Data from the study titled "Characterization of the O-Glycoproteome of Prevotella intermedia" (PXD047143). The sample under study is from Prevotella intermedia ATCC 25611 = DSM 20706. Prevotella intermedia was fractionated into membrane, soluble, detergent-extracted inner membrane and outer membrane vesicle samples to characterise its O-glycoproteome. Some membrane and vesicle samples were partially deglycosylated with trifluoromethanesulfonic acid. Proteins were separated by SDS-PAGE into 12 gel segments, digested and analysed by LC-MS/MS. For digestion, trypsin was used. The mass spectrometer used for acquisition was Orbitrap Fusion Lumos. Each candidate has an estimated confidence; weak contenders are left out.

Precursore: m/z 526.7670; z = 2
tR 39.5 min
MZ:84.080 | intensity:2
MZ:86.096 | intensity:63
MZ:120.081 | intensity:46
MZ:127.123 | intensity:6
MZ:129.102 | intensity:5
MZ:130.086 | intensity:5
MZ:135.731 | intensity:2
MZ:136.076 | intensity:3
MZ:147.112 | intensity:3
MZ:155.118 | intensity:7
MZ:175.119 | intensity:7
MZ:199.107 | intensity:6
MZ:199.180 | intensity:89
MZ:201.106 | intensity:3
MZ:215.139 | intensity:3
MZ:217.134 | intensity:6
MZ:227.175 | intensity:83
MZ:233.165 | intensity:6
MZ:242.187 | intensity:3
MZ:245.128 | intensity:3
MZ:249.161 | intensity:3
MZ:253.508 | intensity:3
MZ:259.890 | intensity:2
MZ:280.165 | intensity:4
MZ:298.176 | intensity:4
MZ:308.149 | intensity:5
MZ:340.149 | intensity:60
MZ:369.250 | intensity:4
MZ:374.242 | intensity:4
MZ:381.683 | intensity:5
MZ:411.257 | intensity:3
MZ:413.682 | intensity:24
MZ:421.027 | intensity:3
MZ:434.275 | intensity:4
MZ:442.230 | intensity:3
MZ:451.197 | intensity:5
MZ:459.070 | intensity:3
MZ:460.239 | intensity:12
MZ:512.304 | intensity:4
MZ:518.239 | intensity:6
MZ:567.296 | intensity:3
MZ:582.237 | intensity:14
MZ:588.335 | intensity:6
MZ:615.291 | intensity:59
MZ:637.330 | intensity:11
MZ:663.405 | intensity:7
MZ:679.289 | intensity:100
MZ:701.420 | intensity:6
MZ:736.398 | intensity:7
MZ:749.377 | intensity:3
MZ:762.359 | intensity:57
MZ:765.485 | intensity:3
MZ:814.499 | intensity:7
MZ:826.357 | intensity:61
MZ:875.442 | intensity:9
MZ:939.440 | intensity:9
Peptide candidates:
  ILFPMM[+15.9949]ER (95%)
Modifications: oxidation on M6; Matched intensity: 82%; Cleavages seen: 7 of 7; Measured neutral mass: 1051.519 Da; Residues whose order the peaks leave open: none
What each peak is:
y5	679.289
a2	199.180
b2	227.175
imm(L/I)	86.096
y6	826.357
y5^2	340.149
y5-64	615.291
y6-64	762.359
imm(F)	120.081
y6^2	413.682
y4	582.237
y7-64	875.442
y7	939.440
y1	175.119
y4-64	518.239
internal FP-28	217.134
y5-64^2	308.149
y6-64^2	381.683
y3	451.197
b3	374.242
internal FP	245.128
b6	749.377